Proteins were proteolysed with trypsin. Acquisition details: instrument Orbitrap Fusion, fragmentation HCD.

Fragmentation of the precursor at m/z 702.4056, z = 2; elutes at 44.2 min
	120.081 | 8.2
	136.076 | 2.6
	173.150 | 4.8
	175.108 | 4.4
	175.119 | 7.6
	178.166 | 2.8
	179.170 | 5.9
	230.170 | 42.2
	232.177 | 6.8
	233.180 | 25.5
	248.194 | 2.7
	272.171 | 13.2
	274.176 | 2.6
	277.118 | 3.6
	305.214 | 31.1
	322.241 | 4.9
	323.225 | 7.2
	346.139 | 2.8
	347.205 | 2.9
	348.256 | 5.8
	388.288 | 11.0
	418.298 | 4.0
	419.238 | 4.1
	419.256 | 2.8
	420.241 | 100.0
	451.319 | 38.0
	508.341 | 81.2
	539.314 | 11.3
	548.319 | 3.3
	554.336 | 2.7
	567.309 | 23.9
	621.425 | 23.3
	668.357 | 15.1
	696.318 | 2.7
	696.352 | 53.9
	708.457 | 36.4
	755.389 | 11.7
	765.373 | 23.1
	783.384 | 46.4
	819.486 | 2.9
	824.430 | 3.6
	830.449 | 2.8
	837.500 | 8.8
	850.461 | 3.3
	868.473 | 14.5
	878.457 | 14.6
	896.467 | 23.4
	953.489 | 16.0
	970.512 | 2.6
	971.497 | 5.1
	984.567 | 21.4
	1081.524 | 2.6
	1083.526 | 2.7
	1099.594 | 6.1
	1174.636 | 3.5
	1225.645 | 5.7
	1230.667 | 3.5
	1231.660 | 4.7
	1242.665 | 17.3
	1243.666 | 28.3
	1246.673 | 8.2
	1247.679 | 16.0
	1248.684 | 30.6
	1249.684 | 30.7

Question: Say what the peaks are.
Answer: 451.319 [y1 +K[TMTpro]], 508.341 [y2 +G], 621.425 [y3 +L], 708.457 [y4 +S], 837.500 [y5 +E], 419.256 [y5++], 984.567 [y6 +F], 420.241 [b1 +[TMTpro]-D], 567.309 [b2 +F], 696.352 [b3 +E], 783.384 [b4 +S], 896.467 [b5 +L], 953.489 [b6 +G], 819.486 [y5-H2O], 765.373 [b4-H2O], 878.457 [b5-H2O], 539.314 [a2], 668.357 [a3], 755.389 [a4], 868.473 [a5], 277.118 [FE internal], 120.081 [Imm-F], 305.214 [whole tag]

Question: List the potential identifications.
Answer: [TMTpro]-DFESLGK[TMTpro] (confident, 99%)

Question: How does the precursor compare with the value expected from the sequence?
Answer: Against the calculated m/z of 702.4049, the error is +0.9 ppm.

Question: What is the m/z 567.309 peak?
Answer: m/z 567.309 is identified as b2, representing the first 2 residues (DF), charge 1+.